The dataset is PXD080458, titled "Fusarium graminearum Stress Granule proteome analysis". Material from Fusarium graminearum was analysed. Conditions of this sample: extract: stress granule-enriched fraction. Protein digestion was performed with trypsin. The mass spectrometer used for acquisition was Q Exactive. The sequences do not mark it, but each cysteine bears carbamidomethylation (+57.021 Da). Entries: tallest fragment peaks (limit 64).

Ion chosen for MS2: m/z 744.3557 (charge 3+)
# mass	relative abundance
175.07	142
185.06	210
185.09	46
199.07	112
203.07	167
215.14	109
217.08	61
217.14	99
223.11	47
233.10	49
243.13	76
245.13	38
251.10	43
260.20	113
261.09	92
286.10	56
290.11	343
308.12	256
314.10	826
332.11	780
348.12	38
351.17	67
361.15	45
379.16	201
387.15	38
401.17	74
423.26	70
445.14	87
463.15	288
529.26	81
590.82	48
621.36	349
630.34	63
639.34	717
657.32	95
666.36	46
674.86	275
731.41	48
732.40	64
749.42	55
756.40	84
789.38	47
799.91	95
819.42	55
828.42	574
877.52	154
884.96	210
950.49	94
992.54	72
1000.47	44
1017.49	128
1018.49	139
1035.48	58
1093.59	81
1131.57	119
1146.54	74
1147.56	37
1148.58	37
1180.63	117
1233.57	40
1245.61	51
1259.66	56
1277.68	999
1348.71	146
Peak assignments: y2+ +IK (260.20) | y3+ +Y (423.26) | y5+ +PT (621.36) | y6+ +Q (749.42) | y7+ +K (877.52) | y8+ +D (992.54) | y9+ +T (1093.59) | y10+ +S (1180.63) | y10++ (590.82) | y11+ +P (1277.68) | y11++ (639.34) | y12+ +A (1348.71) | y12++ (674.86) | y13++ +Y (756.40) | y14++ +S (799.91) | y15++ +G (828.42) | y16++ +I (884.96) | y17++ +M (950.49) | b2+ +DS (203.07) | b3+ +E (332.11) | b4+ +M (463.15) | y6-H2O+ (731.41) | y6-NH3+ (732.40) | y11-H2O+ (1259.66) | y11-H2O++ (630.34) | y15-H2O++ (819.42) | b2-H2O+ (185.06) | b3-H2O+ (314.10) | b4-H2O+ (445.14) | a2+ (175.07) | int PS (185.09) | int SE-H2O (199.07) | int SE (217.08) | int MI-CO (217.14) | int SY-CO (223.11) | int EM-CO (233.10) | int MI (245.13) | int SY (251.10) | int EM (261.09) | int GSY-H2O (290.11) | int GSY (308.12) | int SEM (348.12) | int GSYA (379.16) | int PSTD (401.17) | int PSTDK (529.26) | int PSTDKQ (657.32)
Interpretation: DSEMIGSYAPSTDKQPTYIK
P(correct): 99%
Also possible: none
Mods: none; Molecular formula: C97H151N23O35S; Theoretical neutral mass: 2230.0464 Da; Share of listed intensity explained: 88%; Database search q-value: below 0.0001; Protein: Rho GDP-dissociation inhibitor (FUG_LOCUS337095, A0A2H3HAJ3); Protein positions: 135-154; Species: Gibberella zeae